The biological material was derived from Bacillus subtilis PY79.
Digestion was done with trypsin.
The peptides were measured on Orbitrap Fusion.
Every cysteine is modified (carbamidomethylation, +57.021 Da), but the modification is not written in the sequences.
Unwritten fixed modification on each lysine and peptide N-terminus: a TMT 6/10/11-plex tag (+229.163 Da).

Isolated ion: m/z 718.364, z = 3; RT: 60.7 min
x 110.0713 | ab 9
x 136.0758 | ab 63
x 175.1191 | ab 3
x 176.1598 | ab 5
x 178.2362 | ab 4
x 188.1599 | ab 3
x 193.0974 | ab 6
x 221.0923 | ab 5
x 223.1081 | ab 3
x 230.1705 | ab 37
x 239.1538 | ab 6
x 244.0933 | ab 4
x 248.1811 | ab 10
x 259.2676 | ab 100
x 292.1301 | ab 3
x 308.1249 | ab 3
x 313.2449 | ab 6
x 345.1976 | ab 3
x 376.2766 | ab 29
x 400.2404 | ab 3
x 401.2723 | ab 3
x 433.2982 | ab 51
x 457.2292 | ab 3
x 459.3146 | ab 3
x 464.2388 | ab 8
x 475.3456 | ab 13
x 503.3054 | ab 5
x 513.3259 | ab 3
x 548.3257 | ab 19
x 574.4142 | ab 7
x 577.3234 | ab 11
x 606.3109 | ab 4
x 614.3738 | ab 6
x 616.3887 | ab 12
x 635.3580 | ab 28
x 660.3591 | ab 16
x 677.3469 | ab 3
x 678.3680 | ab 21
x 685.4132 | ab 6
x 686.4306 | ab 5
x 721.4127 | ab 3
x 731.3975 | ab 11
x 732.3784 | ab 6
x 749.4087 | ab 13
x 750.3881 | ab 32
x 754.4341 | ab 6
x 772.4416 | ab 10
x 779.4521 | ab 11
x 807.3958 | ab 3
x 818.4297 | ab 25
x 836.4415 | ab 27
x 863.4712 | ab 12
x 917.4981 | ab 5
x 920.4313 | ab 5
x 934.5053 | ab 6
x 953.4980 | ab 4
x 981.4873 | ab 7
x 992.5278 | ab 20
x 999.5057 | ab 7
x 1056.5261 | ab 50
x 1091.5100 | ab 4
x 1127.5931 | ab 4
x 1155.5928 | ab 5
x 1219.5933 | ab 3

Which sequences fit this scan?
SM(ox)ITASYGYALDSDGK
Probability: 0.99

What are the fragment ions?
  376.2766 y1
  433.2982 y2
  548.3257 y3
  635.3580 y4
  750.3881 y5
  863.4712 y6
  934.5053 y7
  464.2388 b2
  577.3234 b3
  678.3680 b4
  749.4087 b5
  836.4415 b6
  999.5057 b7
  1056.5261 b8
  1219.5933 b9
  732.3784 y5-H2O
  400.2404 b2-CH4SO
  513.3259 b3-CH4SO
  614.3738 b4-CH4SO
  660.3591 b4-H2O
  685.4132 b5-CH4SO
  731.3975 b5-H2O
  772.4416 b6-CH4SO
  818.4297 b6-H2O
  981.4873 b7-H2O
  992.5278 b8-CH4SO
  1155.5928 b9-CH4SO
  721.4127 a5
  193.0974 int YG-CO
  221.0923 int YG
  292.1301 int GYA
  308.1249 int SYG
  136.0758 imm Y
  230.1705 whole tag

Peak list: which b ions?
b2, b3, b4, b5, b6, b7, b8 and b9.

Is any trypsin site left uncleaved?
Missed cleavages: none.

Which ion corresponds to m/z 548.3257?
That's y3 at m/z 548.3257, in other words the last 3 residues (DGK), charge 1+.